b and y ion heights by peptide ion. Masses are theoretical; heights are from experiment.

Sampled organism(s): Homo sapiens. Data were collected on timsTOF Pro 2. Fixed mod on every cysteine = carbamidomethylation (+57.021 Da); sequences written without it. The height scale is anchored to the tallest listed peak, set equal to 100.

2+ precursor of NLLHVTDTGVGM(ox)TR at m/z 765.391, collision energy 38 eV
(341.218 41) (b3)
(478.277 68) (b4)
(480.223 41) (y4)
(577.346 71) (b5)
(579.292 64) (y5)
(636.313 51) (y6)
(678.393 28) (b6)
(737.361 63) (y7)
(793.420 46) (b7)
(852.388 55) (y8)
(894.468 5) (b8)
(953.436 100) (y9)
(1050.558 23) (b10)
(1052.504 60) (y10)
(1189.563 82) (y11)

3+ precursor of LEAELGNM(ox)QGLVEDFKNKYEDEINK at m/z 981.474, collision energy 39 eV
(314.171 60) (b3)
(443.214 38) (b4)
(556.298 51) (b5)
(727.362 27) (b7)
(771.875 100) (y12++)
(910.415 17) (y7)
(1002.456 34) (b9)
(1059.478 40) (b10)
(1152.553 39) (y9)
(1172.562 37) (b11)
(1194.063 50) (y20++)
(1250.605 28) (y21++)
(1271.630 27) (b12)

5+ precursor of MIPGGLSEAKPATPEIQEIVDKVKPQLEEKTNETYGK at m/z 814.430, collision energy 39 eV
(456.228 48) (b5)
(468.245 37) (y4)
(470.740 65) (y8++)
(597.288 46) (y5)
(675.858 30) (b14++)
(711.331 28) (y6)
(740.379 27) (b15++)
(768.881 36) (y13++)
(785.386 39) (b8)
(860.951 52) (b17++)
(940.473 39) (y8)
(946.510 39) (y16++)
(1004.023 65) (y17++)
(1031.548 52) (b20++)
(1053.557 49) (y18++)
(1069.516 47) (y9)
(1081.571 24) (b11)
(1110.099 100) (y19++)
(1152.608 35) (b12)
(1174.621 64) (y20++)
(1198.559 27) (y10)
(1238.650 46) (y21++)
(1536.754 37) (y13)
(1664.849 9) (y14)

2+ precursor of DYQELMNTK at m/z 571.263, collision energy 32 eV
(248.160 40) (y2)
(279.098 39) (b2)
(362.203 60) (y3)
(407.156 25) (b3)
(493.244 39) (y4)
(536.199 26) (b4)
(606.328 100) (y5)
(649.283 25) (b5)
(735.371 61) (y6)
(780.323 14) (b6)
(863.429 49) (y7)